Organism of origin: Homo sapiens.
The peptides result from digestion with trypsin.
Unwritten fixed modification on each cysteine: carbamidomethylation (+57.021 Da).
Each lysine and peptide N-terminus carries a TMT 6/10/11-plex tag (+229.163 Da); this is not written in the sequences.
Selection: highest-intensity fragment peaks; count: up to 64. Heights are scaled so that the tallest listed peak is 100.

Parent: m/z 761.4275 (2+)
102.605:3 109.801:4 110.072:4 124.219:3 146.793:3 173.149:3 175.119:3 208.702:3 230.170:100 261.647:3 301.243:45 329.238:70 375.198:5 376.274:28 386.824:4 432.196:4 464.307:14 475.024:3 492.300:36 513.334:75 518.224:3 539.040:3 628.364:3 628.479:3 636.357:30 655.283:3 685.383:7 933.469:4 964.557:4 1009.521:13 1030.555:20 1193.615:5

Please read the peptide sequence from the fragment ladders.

The precursor has m/z 761.4275 and charge 2+, which gives a neutral mass of 1520.840 Da.

Reading the y ions from the C-terminus, with water plus a proton (19.018) as the start:
y1 376.274: +357.256 = K(+229.16)
y2 513.334: +137.060 = H
y3 628.364: +115.030 = D
y4 685.383: +57.019 = G
y ion 1030.555: +345.172 = unidentified residues
y ion 1193.615: +163.060 = Y
Between the last y ion and the whole peptide (MH+): 328.23 = V with the terminal +229.16

The b-ion series, read from the N-terminus, with a start of 1.007 (one proton):
b1 329.238: +328.231 = V with the terminal +229.16
b2 492.300: +163.062 = Y
b ion 1009.521: +517.221 = unidentified residues
Step from the final b ion to the whole peptide (MH+ - H2O): 494.32 = a gap consistent with H + K(+229.16)

Together the steps give VY{345.172}GDHK, with each open stretch written as its mass.

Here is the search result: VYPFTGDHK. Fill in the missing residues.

- PFT: calculated 345.169, observed 345.172
Total: 1520.839 Da calculated, 1520.840 Da from the precursor.

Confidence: 0.99
Matched peaks: 230.170 (tag ion), 513.334 (y2), 329.238 (b1), 301.243 (a1), 492.300 (b2), 376.274 (y1), 1030.555 (y7), 464.307 (a2), 1009.521 (b7), 685.383 (y4), 1193.615 (y8), 110.072 (H immonium), 518.224 (internal-PFTGD), 628.364 (y3), 655.283 (internal-PFTGDH)